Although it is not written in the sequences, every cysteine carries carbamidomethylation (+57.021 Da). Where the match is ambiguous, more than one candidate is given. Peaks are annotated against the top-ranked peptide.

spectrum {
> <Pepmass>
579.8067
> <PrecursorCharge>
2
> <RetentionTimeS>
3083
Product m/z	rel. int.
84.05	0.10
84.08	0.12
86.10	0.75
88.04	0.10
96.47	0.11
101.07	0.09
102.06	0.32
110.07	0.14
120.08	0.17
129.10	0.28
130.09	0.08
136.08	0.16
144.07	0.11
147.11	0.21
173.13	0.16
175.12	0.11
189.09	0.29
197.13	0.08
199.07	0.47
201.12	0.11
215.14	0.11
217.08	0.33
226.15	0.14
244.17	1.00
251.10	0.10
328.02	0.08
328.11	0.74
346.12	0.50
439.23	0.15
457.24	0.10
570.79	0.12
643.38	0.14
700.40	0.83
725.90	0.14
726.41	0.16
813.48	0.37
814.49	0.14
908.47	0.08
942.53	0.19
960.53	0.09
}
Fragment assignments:
y1 147.11
y2 244.17
y6 643.38
y7 700.40
y8 813.48
y9 942.53
b2 217.08
b3 346.12
y1-H2O 129.10
y1-NH3 130.09
y2-H2O 226.15
b2-H2O 199.07
b3-H2O 328.11
a1 88.04
a2 189.09
int(TI-H2O) 197.13
int(TI) 215.14
imm. E-H2O 84.05
imm. K-NH3 84.08
imm. L/I 86.10
imm. Q 101.07
imm. E 102.06
Hits:
* DTEIGGQTIPK (confident)
Mods: none
Chemical formula: C49H83N13O19
Precursor error: +5.2 ppm
Bond coverage: 6 of 10
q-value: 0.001
Species: Pristionchus pacificus
Observed mass: 1157.599 Da

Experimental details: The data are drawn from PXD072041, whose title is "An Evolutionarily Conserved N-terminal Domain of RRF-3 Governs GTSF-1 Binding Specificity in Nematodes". Organisms in this study: Caenorhabditis briggsae and Pristionchus pacificus. Conditions of this sample: material: whole animals (gravid adults); genotype: wild type; treatment: IgG control (rabbit IgG); time: adult; extract: immunoprecipitation. Protein digestion was performed with trypsin. MS instrument: Q Exactive Plus | fragmentation: HCD.